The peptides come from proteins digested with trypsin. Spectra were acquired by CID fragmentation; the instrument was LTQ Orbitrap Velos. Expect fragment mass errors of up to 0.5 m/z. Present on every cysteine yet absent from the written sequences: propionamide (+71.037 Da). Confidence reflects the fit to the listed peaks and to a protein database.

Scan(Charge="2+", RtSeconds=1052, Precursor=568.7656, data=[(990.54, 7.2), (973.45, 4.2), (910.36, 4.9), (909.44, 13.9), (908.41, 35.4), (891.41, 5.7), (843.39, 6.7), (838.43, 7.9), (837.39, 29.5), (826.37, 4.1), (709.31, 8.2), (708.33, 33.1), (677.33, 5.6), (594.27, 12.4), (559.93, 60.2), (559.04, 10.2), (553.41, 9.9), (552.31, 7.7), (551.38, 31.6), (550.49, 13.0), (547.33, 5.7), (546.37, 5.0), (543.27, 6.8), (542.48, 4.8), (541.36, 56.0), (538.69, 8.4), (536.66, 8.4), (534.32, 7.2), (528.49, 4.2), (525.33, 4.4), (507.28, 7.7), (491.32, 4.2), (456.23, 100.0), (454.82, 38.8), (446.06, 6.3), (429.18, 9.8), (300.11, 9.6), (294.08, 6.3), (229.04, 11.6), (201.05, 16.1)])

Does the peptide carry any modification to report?
Yes. Reportable: oxidation on M9.

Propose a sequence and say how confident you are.
  DLAENSNVM[Oxidation]K	99%

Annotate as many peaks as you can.
  201.05 a2
  229.04 b2
  294.08 y2
  300.11 b3
  429.18 b4
  454.82 y8²⁺
  507.28 y4
  525.33 b5-H2O
  543.27 b5
  559.93 parent-H2O²⁺
  594.27 y5
  708.33 y6
  709.31 y6 isotope
  826.37 b8-NH3
  837.39 y7
  838.43 y7 isotope
  843.39 b8
  891.41 y8-NH3
  908.41 y8
  909.44 y8 isotope
  973.45 b9-NH3
  990.54 b9

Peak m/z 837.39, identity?
The peak at m/z 837.39 belongs to y7, i.e. the last 7 residues (ENSNVMK), charge 1+.

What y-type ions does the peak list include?
y2, y4, y5, y6, y7 and y8.